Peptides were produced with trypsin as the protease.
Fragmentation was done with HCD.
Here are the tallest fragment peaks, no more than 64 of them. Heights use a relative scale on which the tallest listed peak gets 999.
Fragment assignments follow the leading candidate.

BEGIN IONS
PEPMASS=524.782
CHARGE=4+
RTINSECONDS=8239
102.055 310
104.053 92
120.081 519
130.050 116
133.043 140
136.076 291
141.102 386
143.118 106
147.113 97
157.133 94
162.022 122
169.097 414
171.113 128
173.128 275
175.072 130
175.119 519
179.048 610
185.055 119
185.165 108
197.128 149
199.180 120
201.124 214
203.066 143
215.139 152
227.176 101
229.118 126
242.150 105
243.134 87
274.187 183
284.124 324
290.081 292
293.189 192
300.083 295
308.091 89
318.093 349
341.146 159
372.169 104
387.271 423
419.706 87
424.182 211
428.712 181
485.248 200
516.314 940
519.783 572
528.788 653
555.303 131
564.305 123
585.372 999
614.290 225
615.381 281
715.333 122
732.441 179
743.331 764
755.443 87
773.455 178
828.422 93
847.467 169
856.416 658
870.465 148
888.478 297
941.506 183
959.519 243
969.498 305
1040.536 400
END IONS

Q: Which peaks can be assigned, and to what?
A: 102.055 [immonium E], 141.102 [int(AP-28)], 169.097 [int(AP)], 173.128 [int(TV-28)], 175.119 [y1], 199.180 [int(LL-28)], 201.124 [int(TV)], 215.139 [int(EL-28)], 227.176 [int(LL)], 229.118 [int(VE)], 243.134 [int(EL)], 274.187 [y2], 284.124 [int(PAD)], 341.146 [int(PADG)], 372.169 [b6^2], 387.271 [y3], 419.706 [b7-18^2], 428.712 [b7^2], 485.248 [b4], 516.314 [y4], 519.783 [y10-18^2], 528.788 [y10^2], 555.303 [y11-18^2], 564.305 [y11^2], 614.290 [b5], 615.381 [y5], 715.333 [a6], 743.331 [b6], 755.443 [y7-18], 773.455 [y7], 828.422 [a7], 856.416 [b7], 870.465 [y16^2], 888.478 [y8], 941.506 [y9-18], 959.519 [y9], 969.498 [b8], 1040.536 [b9]

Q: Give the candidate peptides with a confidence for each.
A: AREQEELLAPADGTVELVR
Match confidence: confident
Runners-up: nothing close

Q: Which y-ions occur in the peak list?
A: y1, y2, y3, y4, y5, y7, y8, y9, y10, y11 and y16.